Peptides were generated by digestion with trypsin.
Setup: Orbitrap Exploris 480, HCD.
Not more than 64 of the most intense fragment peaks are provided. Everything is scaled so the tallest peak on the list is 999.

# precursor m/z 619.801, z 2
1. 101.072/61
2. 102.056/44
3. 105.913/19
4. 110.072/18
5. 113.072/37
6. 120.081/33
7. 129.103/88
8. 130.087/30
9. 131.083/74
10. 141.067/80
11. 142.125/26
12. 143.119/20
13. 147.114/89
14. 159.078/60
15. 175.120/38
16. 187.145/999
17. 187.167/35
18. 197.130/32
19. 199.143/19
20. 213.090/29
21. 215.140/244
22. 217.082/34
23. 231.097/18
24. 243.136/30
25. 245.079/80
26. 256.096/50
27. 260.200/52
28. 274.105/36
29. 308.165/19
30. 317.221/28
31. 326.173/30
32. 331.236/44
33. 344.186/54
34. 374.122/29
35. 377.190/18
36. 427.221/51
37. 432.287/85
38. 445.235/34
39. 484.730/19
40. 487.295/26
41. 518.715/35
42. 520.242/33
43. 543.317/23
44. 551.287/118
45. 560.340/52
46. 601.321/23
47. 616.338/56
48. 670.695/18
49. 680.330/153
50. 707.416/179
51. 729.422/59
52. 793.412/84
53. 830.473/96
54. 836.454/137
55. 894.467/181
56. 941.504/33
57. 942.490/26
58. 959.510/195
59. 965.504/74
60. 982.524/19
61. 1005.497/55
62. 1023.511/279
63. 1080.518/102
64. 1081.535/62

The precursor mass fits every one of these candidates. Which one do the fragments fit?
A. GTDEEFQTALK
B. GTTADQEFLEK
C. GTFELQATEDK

A.

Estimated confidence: 0.99
Explained peaks: {"immonium Q": 101.072, "immonium E": 102.056, "immonium F": 120.081, "y1-H2O": 129.103, "y1-NH3": 130.087, "a2": 131.083, "b2-H2O": 141.067, "y1": 147.114, "b2": 159.078, "b3-H2O": 256.096, "y2": 260.200, "b3": 274.105, "y3": 331.236, "internal DEE": 374.122, "y4": 432.287, "y5-NH3": 543.317, "y5": 560.340, "y6": 707.416, "y7": 836.454, "y8": 965.504, "y9": 1080.518}
Probably mixed in: TIETIESM[+15.9949]GLK, 2+, precursor 619.33. Ions: b2 215.140, y3 317.221, b3 344.186, b4 445.235, y5 551.287, y6 680.330, y8 894.467, y9 1023.511